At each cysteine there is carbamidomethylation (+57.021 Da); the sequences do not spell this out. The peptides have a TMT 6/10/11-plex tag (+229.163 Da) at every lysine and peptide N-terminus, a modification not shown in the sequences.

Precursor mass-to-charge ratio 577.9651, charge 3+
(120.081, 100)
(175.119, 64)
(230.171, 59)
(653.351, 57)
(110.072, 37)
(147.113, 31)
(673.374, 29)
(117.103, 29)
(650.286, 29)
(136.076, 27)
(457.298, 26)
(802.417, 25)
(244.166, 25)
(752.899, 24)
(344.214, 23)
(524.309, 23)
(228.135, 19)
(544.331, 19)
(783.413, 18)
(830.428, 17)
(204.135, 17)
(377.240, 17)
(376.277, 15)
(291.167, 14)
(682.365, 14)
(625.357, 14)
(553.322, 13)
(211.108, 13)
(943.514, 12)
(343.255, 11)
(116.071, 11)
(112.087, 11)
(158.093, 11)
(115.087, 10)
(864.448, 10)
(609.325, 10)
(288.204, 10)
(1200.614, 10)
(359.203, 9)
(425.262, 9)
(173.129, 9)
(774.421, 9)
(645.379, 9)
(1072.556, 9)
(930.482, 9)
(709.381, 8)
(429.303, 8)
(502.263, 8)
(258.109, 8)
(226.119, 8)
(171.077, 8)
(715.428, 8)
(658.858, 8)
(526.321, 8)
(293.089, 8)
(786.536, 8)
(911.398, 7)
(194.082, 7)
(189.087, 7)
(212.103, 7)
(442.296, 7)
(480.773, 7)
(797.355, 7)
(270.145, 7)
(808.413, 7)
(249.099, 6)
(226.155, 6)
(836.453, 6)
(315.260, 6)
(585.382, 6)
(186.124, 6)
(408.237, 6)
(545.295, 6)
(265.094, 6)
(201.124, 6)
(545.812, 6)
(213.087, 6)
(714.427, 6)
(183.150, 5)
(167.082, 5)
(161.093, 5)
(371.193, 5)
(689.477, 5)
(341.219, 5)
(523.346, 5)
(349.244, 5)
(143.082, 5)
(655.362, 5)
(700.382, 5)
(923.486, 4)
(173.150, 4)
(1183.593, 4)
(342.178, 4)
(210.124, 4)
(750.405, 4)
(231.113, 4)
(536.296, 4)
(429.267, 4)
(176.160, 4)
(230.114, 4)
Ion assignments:
m/z 110.07: Imm-H
m/z 112.09: Imm-R-NH3
m/z 120.08: Imm-F
m/z 158.09: y1-NH3
m/z 175.12: y1
m/z 230.17: intact tag
m/z 288.20: y2
m/z 344.21: b1
m/z 408.24: y3-NH3
m/z 425.26: y3
m/z 429.30: a2
m/z 457.30: b2
m/z 526.32: b3-H2O
m/z 536.30: y4-NH3
m/z 544.33: b3
m/z 553.32: y4
m/z 645.38: a4
m/z 655.36: b4-H2O
m/z 673.37: b4
m/z 682.37: y5
m/z 774.42: a5
m/z 783.41: y6
m/z 802.42: b5
m/z 930.48: y7
Ranked matches:
  NLSEEFTEQHLR, probability 0.99
Precursor error: -3.2 ppm | Intensity explained: 40% | Backbone bonds with an ion: 11 of 11 | From protein: LD36772p (Dmel\CG4612, Q9W158) | Location: 209-220 | Order not shown by the fragments: none

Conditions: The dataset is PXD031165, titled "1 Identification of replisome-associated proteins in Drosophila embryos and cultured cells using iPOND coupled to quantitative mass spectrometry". The sample derives from Drosophila melanogaster. Sample details: extract: iPOND streptavidin pull-down of EdU-labelled nascent chromatin; multiplexed conditions: EdU pulse and thymidine chase replicates. The peptides result from digestion with trypsin. Peptide fragmentation: HCD.